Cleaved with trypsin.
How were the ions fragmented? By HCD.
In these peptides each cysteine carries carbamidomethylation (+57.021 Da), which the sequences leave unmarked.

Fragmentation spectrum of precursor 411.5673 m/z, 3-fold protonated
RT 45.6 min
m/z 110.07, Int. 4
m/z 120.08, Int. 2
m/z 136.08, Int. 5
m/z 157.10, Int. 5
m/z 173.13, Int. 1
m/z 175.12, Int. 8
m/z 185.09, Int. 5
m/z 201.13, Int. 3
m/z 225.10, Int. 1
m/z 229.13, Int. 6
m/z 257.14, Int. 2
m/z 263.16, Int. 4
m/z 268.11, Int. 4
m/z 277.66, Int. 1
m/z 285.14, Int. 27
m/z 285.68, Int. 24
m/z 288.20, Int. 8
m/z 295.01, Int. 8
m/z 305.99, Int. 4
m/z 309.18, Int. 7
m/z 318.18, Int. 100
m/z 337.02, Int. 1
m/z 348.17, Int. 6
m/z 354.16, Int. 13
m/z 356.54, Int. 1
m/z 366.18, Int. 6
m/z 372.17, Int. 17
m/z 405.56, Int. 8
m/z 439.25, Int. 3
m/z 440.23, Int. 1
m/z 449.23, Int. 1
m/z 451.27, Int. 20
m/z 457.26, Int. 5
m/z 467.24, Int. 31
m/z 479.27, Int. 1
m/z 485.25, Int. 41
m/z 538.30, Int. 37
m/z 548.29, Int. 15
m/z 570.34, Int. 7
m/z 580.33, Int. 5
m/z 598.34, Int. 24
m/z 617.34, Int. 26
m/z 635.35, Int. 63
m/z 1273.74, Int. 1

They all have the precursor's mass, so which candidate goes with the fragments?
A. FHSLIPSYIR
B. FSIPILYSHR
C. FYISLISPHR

A, that is, FHSLIPSYIR. Per candidate, the matched b and y ions number 10 for A, 1 for B and 1 for C.

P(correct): 99%
Matched peaks: y_5^2 at 318.18; y_5 at 635.35; b_4 at 485.25; y_4 at 538.30; b_4-18 at 467.24; b_2 at 285.14; y_5-18 at 617.34; b_5 at 598.34; y_3 at 451.27; b_3 at 372.17; b_3-18 at 354.16; p-18^3 at 405.56; y_2 at 288.20; y_1 at 175.12; a_5 at 570.34; y_5-18^2 at 309.18; b_5-18 at 580.33; a_4 at 457.26; PS internal at 185.09; PS-28 internal at 157.10; imm. Y at 136.08; imm. H at 110.07; SL internal at 201.13; a_2 at 257.14; imm. F at 120.08; HS internal at 225.10; SL-28 internal at 173.13